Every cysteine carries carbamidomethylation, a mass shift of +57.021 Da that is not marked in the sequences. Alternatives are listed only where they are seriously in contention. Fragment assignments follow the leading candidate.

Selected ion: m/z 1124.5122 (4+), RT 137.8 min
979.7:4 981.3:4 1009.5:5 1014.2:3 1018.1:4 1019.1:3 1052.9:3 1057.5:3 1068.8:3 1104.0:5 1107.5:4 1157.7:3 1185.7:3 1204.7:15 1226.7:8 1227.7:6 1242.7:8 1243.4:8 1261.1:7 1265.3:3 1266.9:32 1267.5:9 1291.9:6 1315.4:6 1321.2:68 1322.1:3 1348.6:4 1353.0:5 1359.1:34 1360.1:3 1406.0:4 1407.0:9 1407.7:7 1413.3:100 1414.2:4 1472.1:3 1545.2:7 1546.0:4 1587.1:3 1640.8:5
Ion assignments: 1226.7 [y20²⁺] | 1407.0 [y35-H2O³⁺ or y35-NH3³⁺] | 1407.7 [b12]
Match: MQYLYADGDNHVFMDNESFEQTELSSDYLK(+8)EELNYLK(+8), probability 0.55

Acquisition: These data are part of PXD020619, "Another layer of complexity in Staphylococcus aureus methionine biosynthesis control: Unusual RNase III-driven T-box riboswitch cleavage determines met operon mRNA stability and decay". Organism: Staphylococcus aureus subsp. aureus str. Newman. Proteins were subjected to digestion with trypsin. Fragmented using CID. Expect fragment mass errors of up to 0.5 m/z.